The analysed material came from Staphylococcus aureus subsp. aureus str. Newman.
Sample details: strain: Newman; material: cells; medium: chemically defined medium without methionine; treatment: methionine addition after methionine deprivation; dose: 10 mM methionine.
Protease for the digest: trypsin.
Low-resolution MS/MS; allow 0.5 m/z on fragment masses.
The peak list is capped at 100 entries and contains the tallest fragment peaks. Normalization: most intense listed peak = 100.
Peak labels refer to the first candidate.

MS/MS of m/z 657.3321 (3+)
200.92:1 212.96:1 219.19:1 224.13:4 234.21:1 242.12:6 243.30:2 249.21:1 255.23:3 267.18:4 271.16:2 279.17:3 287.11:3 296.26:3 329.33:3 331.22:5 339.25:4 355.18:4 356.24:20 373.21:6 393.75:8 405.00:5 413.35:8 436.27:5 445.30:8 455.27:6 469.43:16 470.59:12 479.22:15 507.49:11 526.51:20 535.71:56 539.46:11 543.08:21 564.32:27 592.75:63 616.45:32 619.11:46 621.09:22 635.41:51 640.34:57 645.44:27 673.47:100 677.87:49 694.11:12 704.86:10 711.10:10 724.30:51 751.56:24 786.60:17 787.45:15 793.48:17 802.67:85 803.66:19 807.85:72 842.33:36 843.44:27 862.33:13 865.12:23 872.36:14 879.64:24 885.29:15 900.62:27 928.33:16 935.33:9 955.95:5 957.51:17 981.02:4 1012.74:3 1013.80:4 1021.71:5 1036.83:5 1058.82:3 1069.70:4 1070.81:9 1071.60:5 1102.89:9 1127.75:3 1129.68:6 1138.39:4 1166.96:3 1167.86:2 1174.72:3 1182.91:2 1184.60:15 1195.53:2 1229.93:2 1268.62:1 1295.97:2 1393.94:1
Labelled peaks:
m/z 242.12: y2
m/z 356.24: y3
m/z 469.43: y4
m/z 616.45: y5
m/z 673.47: y6
m/z 786.60: y7
m/z 393.75: y7 2+
m/z 900.62: y9
m/z 1013.80: y10
m/z 507.49: y10 2+
m/z 957.51: b8
m/z 479.22: b8 2+
m/z 535.71: b9 2+
m/z 564.32: b10 2+
m/z 1184.60: b11
m/z 592.75: b11 2+
m/z 677.87: b13 2+
m/z 751.56: b14 2+
m/z 807.85: b15 2+
m/z 865.12: b16 2+
m/z 224.13: y2-H2O
m/z 339.25: y3-NH3
m/z 234.21: a2
m/z 640.34: b5-H2O or b12-H2O 2+
Likeliest peptide: NFR(+10.01)DDPAMIGGIGFLNGR(+10.01) [very strong, 99%]
Elemental formula: C73[13C]12H132N18[15N]8O25S
Theoretical neutral mass: 1968.9743 Da
Error: +0.1 ppm
Matched intensity: 47%
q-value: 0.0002
Protein: Acetyl-coenzyme A carboxylase carboxyl transferase subunit alpha (accA, A6QHN4)
Protein positions: 87-104
Precursor neutral mass: 1968.974 Da
Residues whose order the peaks leave open: N1-M8, G17-R18